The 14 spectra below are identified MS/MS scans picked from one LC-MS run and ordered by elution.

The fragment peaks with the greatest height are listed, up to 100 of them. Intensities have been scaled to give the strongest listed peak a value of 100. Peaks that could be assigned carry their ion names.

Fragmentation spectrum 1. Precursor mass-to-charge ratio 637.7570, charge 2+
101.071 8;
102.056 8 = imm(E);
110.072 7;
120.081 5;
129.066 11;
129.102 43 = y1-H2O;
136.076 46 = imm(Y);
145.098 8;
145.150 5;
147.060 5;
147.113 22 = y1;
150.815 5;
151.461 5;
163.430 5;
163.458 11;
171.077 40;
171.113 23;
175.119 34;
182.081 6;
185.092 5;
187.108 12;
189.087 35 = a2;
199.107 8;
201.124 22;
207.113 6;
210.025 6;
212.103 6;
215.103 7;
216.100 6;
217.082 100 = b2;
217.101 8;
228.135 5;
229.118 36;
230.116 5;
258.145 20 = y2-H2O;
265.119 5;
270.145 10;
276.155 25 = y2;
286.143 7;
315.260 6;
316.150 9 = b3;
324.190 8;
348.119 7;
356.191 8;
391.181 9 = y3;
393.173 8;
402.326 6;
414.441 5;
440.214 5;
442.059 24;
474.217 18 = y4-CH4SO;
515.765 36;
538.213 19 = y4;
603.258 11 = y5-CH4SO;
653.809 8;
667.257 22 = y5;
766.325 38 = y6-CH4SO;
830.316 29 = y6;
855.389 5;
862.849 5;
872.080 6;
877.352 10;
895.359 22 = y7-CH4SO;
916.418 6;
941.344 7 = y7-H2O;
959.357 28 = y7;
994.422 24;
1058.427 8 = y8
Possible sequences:
#1 TDVEYEM(ox)DEK, probability 0.99
Calculated mass: 1273.5020 Da; Order not fixed by the main ion series: T1-D2

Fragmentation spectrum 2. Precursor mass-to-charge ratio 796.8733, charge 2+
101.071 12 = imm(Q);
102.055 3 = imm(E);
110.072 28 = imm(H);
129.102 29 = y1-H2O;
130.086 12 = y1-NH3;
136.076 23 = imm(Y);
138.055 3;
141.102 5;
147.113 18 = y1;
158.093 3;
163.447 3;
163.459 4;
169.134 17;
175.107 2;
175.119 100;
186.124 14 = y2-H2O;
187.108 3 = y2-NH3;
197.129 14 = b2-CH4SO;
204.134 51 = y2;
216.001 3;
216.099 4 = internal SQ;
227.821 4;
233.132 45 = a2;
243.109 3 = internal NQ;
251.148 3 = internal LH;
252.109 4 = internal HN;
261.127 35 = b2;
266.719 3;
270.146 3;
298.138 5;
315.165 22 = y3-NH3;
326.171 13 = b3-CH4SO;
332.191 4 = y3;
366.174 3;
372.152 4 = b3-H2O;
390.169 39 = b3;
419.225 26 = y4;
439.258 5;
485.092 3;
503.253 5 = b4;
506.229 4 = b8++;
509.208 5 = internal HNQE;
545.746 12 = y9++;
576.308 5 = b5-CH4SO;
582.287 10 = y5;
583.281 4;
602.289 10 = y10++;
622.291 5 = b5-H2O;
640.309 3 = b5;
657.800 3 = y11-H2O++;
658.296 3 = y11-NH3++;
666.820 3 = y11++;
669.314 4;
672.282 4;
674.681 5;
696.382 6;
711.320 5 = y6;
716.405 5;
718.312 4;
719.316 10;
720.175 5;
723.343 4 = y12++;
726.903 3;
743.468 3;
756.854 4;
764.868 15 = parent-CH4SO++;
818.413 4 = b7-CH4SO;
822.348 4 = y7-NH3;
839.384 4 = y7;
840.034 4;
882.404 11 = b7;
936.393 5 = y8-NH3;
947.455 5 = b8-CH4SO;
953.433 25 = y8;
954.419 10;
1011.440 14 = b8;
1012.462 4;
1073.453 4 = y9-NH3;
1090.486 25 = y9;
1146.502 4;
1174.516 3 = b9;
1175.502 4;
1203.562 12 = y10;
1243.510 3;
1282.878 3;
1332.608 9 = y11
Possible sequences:
#1 M(ox)IELHNQEYSQGK, probability 0.99
Calculated mass: 1591.7301 Da; Order not fixed by the main ion series: none

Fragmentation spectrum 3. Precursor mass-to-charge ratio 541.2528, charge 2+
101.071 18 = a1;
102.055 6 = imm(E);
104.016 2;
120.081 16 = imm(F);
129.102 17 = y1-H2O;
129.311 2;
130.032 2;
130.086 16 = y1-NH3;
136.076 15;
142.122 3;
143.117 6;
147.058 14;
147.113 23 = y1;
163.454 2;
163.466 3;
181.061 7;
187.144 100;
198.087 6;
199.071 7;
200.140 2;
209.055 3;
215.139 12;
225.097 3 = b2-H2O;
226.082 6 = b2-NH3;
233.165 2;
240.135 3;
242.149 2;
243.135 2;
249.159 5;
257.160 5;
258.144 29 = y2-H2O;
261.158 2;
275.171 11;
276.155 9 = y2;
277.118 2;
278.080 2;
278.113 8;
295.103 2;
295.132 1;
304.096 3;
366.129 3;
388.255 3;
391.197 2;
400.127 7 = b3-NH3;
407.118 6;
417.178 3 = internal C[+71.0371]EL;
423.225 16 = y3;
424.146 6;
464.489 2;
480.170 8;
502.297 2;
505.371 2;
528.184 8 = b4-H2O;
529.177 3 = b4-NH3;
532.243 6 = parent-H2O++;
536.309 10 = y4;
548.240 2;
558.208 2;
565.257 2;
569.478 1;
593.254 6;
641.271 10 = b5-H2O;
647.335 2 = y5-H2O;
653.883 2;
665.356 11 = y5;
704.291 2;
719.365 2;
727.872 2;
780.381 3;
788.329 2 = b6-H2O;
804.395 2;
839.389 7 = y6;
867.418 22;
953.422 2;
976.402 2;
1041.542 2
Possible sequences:
#1 QNC[+71.0371]ELFEK, probability 0.90

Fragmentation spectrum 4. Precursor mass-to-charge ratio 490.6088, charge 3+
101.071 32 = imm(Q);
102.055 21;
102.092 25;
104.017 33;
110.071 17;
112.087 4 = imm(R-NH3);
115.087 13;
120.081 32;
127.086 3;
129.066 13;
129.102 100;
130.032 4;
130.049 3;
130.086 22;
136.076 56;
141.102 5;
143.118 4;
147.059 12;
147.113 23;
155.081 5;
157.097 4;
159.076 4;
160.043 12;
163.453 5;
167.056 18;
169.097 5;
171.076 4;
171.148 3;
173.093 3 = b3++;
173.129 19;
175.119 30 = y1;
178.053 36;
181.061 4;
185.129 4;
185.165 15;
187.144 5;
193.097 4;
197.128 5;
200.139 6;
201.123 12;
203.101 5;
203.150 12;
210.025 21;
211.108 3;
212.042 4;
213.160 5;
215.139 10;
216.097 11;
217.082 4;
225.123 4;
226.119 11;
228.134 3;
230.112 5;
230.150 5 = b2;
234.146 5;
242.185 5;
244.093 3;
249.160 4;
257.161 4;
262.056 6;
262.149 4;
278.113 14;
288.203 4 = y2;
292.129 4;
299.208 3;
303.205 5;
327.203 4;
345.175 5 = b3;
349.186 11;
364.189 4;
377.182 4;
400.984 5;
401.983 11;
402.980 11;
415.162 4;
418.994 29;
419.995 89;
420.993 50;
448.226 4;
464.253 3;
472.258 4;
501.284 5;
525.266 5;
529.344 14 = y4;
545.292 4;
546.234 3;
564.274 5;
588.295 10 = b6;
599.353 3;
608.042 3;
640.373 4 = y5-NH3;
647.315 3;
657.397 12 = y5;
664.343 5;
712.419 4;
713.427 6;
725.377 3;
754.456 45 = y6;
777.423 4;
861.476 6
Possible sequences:
#1 TKDSGVQPQLQIR, probability 0.90
Calculated mass: 1468.7998 Da; Order not fixed by the main ion series: T1-K2, S4-V6, L10-Q11

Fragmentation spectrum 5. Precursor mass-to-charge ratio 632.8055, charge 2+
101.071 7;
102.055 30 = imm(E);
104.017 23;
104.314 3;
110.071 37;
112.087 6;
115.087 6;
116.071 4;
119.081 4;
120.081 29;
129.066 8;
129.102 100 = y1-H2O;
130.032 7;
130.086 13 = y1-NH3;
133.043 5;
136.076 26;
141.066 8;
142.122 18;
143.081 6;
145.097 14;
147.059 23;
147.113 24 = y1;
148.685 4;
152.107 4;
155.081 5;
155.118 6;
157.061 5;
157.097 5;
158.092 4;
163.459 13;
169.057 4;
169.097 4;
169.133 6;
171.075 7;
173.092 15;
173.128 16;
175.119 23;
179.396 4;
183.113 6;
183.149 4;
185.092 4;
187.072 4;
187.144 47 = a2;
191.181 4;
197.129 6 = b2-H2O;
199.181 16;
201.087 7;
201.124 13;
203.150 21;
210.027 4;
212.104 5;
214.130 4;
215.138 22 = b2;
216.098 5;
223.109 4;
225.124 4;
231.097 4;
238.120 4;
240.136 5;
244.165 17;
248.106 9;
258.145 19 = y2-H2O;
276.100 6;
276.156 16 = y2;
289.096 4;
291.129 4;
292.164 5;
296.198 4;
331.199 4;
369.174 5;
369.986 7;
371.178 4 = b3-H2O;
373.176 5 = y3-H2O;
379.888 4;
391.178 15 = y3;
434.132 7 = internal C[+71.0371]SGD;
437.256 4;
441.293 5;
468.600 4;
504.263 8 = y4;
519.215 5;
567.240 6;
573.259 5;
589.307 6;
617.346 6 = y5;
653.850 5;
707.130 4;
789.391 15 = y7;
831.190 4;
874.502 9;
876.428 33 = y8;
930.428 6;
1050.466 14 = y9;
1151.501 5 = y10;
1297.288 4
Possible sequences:
#1 ITC[+71.0371]SGDLLDEK, probability 0.90

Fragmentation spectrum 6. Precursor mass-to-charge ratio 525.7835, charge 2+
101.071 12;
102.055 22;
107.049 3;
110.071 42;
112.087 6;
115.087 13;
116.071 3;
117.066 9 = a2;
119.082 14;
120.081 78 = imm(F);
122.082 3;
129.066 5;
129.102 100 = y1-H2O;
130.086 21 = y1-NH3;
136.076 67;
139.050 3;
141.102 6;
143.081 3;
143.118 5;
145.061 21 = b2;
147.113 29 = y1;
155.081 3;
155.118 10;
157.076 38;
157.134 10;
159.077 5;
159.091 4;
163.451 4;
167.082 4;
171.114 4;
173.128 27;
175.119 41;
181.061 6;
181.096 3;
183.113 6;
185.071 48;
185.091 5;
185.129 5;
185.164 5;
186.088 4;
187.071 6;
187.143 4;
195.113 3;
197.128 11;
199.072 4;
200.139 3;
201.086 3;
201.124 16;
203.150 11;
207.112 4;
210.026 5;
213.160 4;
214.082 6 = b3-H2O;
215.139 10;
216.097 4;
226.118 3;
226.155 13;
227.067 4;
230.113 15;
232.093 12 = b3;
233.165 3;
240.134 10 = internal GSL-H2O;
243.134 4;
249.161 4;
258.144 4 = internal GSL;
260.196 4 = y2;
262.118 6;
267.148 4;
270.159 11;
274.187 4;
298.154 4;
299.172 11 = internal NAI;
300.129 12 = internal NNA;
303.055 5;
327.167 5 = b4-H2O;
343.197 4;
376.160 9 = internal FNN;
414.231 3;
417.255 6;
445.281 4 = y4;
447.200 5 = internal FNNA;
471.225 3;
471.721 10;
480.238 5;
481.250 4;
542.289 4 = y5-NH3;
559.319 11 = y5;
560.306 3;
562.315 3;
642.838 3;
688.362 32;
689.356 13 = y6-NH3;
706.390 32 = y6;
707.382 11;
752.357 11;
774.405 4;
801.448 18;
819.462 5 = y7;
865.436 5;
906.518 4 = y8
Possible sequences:
#1 SGSLFNNAIK, probability 0.99
Calculated mass: 1049.5506 Da; Order not fixed by the main ion series: S1-G2, N7-A8

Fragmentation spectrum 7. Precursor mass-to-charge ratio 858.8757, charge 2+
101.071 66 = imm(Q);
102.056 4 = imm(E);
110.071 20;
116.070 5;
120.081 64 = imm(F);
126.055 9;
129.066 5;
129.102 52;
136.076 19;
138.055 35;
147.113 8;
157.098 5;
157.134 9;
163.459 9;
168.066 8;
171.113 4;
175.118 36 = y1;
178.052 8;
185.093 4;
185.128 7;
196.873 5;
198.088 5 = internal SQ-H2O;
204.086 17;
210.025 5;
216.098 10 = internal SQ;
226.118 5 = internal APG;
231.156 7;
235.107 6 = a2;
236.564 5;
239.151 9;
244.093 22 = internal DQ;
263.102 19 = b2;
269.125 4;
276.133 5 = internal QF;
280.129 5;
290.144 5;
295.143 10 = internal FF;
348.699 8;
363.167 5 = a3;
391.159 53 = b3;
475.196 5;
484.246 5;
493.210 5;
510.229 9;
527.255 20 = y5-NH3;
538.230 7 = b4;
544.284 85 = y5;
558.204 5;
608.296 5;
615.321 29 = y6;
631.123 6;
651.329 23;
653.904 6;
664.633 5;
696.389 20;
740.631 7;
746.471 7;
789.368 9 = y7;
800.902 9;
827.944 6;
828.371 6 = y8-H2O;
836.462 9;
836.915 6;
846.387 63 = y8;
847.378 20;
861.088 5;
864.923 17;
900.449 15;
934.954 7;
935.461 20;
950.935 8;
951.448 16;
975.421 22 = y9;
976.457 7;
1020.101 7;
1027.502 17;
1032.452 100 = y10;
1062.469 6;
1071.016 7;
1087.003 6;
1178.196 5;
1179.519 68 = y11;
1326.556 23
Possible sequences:
#1 FDQFFGEGC[+71.0371]APGSQR, probability 0.90

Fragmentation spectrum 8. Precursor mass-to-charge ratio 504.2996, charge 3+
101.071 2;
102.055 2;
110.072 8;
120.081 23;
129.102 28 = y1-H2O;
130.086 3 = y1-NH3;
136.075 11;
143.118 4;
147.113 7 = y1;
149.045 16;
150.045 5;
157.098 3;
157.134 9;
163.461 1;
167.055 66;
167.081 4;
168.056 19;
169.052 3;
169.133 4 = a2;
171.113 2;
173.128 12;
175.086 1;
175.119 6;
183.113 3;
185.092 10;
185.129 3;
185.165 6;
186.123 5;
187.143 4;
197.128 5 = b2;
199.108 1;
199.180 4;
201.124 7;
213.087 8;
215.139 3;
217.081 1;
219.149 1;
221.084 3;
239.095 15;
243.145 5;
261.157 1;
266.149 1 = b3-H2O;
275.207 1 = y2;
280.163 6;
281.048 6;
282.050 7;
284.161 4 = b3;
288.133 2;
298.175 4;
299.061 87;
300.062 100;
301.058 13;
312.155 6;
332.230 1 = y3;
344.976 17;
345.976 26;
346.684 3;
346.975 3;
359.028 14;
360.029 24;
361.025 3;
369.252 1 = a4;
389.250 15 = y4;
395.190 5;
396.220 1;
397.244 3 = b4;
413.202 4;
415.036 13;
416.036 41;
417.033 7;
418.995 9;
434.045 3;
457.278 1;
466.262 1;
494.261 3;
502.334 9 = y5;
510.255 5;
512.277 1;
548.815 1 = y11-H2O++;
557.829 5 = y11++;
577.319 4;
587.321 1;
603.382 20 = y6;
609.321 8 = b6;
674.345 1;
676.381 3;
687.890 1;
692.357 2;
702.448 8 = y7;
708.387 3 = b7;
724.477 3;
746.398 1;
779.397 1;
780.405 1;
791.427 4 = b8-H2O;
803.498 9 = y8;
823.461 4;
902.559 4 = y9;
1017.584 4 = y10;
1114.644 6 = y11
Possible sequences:
#1 VPSLPDVTVTLGGKK, probability 0.90
Calculated mass: 1509.8766 Da; Order not fixed by the main ion series: V1-P2

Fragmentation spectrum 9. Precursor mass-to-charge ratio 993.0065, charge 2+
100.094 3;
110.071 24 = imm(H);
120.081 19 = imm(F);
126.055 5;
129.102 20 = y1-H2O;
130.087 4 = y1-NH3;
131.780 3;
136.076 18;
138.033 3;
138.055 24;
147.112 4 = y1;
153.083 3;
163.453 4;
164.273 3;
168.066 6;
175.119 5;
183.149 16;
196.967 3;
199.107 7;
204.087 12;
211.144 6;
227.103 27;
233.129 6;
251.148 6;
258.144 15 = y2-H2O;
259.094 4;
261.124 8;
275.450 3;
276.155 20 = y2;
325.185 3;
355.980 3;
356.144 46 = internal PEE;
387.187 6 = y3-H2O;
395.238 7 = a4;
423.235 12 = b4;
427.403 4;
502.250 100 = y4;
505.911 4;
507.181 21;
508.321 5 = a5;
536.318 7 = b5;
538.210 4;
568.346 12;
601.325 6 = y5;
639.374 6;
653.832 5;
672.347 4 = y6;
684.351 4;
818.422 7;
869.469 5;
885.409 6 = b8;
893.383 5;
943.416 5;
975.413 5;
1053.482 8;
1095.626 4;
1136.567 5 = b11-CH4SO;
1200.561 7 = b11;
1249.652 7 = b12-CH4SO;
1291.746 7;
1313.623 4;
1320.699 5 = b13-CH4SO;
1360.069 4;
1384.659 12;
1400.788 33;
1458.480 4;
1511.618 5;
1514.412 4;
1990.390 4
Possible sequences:
#1 VSVHLM(ox)DSPAFLAVPEEK, probability 0.99
Calculated mass: 1983.9976 Da; Order not fixed by the main ion series: V1-H4, M6-S8, P9-F11, P15-E16

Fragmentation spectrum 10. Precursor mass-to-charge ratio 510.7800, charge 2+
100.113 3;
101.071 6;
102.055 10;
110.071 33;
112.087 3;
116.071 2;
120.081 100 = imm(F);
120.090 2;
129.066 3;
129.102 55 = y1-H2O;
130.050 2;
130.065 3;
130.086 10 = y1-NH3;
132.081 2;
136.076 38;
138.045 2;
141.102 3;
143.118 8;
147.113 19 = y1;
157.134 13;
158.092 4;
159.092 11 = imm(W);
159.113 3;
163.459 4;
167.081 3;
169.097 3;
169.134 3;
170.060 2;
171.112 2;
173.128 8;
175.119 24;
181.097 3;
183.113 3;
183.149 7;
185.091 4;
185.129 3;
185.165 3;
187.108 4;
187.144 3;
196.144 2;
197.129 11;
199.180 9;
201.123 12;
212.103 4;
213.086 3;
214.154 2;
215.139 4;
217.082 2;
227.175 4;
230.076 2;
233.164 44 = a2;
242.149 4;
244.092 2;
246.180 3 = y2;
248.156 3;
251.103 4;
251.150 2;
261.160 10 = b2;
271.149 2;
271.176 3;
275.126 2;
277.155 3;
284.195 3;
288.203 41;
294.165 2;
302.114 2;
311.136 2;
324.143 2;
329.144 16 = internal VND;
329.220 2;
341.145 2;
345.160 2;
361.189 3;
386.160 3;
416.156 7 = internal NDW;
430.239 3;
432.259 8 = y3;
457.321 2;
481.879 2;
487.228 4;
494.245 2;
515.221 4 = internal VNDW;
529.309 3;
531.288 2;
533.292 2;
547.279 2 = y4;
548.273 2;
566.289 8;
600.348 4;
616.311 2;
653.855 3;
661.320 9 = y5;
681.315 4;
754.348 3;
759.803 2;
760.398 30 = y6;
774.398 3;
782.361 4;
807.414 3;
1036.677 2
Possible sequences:
#1 FIVNDWVK, probability 0.99
Calculated mass: 1019.5440 Da; Protein match: Plasminogen activator inhibitor 1 (SERPINE1, A0A8D1HZT5); Protein positions: 157-164; Organism: Sus scrofa; Order not fixed by the main ion series: F1-I2

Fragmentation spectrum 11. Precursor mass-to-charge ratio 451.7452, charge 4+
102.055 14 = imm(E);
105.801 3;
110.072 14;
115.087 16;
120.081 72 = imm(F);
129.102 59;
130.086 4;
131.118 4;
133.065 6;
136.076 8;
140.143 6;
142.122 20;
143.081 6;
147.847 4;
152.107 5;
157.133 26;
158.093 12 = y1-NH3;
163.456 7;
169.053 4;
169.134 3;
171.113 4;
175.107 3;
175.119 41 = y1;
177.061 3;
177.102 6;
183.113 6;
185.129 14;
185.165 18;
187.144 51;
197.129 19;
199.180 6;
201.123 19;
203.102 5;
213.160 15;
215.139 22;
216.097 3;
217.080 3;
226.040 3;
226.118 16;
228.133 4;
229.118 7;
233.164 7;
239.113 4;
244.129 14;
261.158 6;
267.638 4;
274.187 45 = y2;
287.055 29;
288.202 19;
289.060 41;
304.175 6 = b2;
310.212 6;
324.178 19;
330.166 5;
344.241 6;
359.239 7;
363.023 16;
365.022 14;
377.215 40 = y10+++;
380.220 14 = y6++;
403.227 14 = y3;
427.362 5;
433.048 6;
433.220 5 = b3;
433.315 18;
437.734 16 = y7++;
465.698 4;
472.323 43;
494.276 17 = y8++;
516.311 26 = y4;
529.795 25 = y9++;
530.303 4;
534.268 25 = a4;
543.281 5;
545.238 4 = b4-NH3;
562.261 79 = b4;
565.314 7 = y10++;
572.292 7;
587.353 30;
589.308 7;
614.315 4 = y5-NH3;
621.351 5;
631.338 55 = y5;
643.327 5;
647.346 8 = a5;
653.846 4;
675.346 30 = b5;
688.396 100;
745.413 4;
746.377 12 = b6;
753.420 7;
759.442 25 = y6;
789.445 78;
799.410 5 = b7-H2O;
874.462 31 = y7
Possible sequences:
#1 FREELAALDKDIEVR, probability 0.99
Calculated mass: 1802.9527 Da; Order not fixed by the main ion series: F1-R2

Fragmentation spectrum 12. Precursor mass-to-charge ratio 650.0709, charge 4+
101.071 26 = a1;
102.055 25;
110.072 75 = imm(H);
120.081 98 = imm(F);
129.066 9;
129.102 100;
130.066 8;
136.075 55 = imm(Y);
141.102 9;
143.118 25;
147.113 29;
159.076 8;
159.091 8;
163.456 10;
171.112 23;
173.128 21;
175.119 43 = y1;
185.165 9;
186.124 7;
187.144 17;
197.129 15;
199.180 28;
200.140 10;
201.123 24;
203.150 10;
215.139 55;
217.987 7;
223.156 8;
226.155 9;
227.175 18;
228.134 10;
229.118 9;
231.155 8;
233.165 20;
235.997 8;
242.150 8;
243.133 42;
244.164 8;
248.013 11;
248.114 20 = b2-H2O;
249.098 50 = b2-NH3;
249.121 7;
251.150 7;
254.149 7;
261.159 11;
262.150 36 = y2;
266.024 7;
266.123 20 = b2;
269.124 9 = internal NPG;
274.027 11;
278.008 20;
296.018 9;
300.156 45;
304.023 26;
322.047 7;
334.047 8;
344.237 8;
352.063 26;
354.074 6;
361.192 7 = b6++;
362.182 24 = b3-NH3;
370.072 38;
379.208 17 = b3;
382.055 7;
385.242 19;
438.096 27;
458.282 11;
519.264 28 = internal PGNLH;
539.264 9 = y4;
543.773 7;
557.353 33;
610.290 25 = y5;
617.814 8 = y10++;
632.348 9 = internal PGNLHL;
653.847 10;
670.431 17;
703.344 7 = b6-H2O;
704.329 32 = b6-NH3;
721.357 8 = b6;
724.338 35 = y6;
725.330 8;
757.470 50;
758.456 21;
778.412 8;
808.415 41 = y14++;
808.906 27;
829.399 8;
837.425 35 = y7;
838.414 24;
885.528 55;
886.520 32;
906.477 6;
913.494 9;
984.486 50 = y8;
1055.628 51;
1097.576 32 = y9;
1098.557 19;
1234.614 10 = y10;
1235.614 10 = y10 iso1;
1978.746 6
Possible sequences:
#1 QHIINDM(ox)NPGNLHLFINAYNSR, probability 0.99
Calculated mass: 2596.2605 Da; Protein match: N-myc downstream regulated 1 (NDRG1, A0A0B8RSJ1); Protein positions: 213-234; Organism: Sus scrofa; Order not fixed by the main ion series: Q1-H2, I4-D6, M7-N8, P9-L12, Y19-N20

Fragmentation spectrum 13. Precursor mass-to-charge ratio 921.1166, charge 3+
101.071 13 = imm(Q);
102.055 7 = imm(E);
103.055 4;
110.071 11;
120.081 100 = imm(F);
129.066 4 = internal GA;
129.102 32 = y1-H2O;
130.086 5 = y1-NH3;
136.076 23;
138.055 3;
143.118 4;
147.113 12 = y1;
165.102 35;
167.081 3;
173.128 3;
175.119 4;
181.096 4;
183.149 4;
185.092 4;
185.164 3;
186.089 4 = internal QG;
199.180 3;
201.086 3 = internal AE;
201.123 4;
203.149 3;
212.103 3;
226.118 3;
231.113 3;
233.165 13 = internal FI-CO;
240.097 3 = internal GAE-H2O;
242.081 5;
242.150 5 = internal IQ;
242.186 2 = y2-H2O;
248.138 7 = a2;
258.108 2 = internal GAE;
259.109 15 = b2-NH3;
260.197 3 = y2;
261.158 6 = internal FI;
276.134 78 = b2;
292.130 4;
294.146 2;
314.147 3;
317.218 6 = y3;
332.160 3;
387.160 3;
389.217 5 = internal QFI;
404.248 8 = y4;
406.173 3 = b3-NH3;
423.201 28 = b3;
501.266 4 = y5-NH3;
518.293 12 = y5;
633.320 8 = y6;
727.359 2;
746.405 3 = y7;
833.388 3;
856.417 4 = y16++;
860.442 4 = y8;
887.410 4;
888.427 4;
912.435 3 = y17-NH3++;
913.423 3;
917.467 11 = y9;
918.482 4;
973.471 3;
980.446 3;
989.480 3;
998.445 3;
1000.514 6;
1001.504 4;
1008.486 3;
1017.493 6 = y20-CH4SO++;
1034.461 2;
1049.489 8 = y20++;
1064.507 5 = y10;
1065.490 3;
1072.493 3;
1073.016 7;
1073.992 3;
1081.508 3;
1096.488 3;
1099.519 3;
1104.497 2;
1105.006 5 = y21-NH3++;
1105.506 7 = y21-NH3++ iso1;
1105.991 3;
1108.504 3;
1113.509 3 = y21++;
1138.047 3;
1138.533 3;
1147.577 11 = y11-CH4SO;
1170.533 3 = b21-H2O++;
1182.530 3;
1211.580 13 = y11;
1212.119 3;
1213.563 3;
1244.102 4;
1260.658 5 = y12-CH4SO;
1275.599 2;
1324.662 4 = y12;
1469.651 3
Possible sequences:
#1 FQFIQGAEESGDKIFM(ox)GNLDNSGLK, probability 0.90
Calculated mass: 2760.3065 Da; Order not fixed by the main ion series: F1-Q2, G6-E9, S10-K13

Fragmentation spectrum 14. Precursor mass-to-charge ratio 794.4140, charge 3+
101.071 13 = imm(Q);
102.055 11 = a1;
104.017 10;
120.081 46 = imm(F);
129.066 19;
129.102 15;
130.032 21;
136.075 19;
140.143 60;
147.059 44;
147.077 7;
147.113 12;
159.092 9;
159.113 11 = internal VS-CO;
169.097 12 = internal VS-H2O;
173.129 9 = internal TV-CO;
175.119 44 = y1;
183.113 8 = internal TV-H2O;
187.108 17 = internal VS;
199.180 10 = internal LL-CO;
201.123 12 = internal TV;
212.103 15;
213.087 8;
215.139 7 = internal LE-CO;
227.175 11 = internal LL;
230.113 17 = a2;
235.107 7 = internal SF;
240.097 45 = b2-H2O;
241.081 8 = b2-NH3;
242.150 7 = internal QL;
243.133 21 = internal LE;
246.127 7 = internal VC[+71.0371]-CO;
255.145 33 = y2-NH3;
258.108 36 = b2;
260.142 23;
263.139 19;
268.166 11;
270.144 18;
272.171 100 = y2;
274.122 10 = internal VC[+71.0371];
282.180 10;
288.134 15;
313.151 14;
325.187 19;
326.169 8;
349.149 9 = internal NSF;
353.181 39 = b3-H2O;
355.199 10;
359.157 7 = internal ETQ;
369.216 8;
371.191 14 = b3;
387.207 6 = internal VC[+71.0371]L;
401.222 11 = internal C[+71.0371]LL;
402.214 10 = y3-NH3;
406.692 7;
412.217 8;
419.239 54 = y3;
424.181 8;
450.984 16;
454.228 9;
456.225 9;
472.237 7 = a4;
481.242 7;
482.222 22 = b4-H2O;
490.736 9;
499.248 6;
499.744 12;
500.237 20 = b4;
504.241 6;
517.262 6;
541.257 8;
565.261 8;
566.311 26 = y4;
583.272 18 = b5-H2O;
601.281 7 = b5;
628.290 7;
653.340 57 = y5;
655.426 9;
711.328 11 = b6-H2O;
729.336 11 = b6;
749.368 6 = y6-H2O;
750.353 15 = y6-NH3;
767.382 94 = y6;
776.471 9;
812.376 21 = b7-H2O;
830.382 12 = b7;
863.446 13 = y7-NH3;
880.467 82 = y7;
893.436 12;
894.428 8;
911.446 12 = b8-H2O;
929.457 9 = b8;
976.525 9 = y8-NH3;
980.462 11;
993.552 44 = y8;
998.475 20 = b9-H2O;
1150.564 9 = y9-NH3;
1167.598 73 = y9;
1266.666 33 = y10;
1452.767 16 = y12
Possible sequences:
#1 EQLETQTVSVVC[+71.0371]LLNSFFPR, probability 0.90

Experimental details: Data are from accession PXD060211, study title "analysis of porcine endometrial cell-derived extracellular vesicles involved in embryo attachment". Source species: Sus scrofa domesticus. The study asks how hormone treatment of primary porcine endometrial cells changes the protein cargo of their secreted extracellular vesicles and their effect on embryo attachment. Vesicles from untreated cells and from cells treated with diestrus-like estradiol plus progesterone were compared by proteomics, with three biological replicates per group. Experimental condition: strain: primary endometrial cells; material: extracellular vesicles from cell culture medium; medium: DMEM without fetal bovine serum. The proteins underwent trypsin digestion. The instrument was Q Exactive.